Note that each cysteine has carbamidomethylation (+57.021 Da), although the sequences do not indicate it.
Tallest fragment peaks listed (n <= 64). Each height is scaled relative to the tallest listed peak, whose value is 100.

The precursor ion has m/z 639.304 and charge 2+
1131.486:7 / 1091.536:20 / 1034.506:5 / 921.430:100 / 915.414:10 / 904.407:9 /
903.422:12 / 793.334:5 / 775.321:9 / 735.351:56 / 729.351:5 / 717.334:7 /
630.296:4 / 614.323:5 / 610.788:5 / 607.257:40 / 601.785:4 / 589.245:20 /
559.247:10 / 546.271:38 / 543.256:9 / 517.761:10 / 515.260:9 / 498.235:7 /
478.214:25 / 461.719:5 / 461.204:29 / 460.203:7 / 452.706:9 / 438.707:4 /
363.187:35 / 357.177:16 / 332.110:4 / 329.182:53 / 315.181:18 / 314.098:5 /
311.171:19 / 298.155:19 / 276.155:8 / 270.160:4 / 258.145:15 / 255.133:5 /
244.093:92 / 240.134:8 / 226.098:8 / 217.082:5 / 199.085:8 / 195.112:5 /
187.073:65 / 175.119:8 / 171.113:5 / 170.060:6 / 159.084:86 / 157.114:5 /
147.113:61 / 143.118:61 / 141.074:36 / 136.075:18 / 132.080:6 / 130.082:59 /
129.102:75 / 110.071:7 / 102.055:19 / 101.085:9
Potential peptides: {"GEGIWKEDSEK": 0.99}
PTMs: none; Theoretical neutral mass: 1276.5935 Da; Explained intensity: 71%; Bonds covered: 10 of 10; Protein match: Protein C3orf33 (C3orf33, Q6P1S2); Location: 212-222; Protein's organism: Homo sapiens; Precursor neutral mass: 1276.593 Da; Order not shown by the fragments: none
Labelled peaks:
1131.486:7 b10 / 1091.536:20 y9 / 1034.506:5 y8 / 921.430:100 y7 / 915.414:10 b8 / 904.407:9 y7-17 /
903.422:12 y7-18 / 793.334:5 ? / 775.321:9 ? / 735.351:56 y6 / 729.351:5 ? / 717.334:7 y6-18 /
630.296:4 prec-18^2 / 614.323:5 ? / 610.788:5 y10^2 / 607.257:40 y5 / 601.785:4 y10-18^2 / 589.245:20 y5-18 /
559.247:10 internal WKED / 546.271:38 y9^2 / 543.256:9 b5 / 517.761:10 y8^2 / 515.260:9 a5 / 498.235:7 ? /
478.214:25 y4 / 461.719:5 ? / 461.204:29 ? / 460.203:7 y4-18 / 452.706:9 y7-17^2 / 438.707:4 ? /
363.187:35 y3 / 357.177:16 b4 / 332.110:4 internal EDS / 329.182:53 a4 / 315.181:18 internal WK / 314.098:5 internal EDS-18 /
311.171:19 ? / 298.155:19 ? / 276.155:8 y2 / 270.160:4 ? / 258.145:15 y2-18 / 255.133:5 ? /
244.093:92 b3 / 240.134:8 ? / 226.098:8 ? / 217.082:5 internal SE / 199.085:8 ? / 195.112:5 ? /
187.073:65 b2 / 175.119:8 ? / 171.113:5 internal GI / 170.060:6 ? / 159.084:86 ? / 157.114:5 ? /
147.113:61 y1 / 143.118:61 internal GI-28 / 141.074:36 ? / 136.075:18 ? / 132.080:6 ? / 130.082:59 ? /
129.102:75 y1-18 / 110.071:7 ? / 102.055:19 immonium E / 101.085:9 ?

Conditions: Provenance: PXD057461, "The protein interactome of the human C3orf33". The sample was obtained from Homo sapiens. Experimental condition: strain: U2OS; material: cells; genotype: stable expression of 3xFlag-tagged C3orf33; treatment: anti-Flag affinity purification; medium: DMEM high glucose with 10% FBS; extract: anti-Flag bead eluate (3xFlag peptide competition). The protease used was trypsin. The data come from Q Exactive.